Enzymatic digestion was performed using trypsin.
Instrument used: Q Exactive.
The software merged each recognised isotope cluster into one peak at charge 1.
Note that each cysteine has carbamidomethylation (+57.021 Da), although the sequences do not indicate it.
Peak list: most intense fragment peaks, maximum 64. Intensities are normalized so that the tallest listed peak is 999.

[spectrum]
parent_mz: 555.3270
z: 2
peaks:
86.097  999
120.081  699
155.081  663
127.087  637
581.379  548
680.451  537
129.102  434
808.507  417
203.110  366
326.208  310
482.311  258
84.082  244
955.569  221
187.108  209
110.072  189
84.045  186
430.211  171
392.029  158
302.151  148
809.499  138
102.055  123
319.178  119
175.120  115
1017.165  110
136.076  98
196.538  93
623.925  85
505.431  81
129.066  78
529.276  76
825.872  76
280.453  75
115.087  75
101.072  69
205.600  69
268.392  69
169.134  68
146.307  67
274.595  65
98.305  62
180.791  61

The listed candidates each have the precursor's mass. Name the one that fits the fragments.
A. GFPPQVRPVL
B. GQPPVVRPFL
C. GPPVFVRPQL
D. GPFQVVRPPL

Answer D: GPFQVVRPPL.

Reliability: 99%
Ions assigned:
mz,ion
86.097,Imm-L/I
120.081,Imm-F
155.081,b2
127.087,a2
581.379,y5
680.451,y6
808.507,y7
326.208,y3
482.311,y4
955.569,y8
84.045,Imm-Q-NH3
430.211,b4
302.151,b3
529.276,b5
101.072,Imm-Q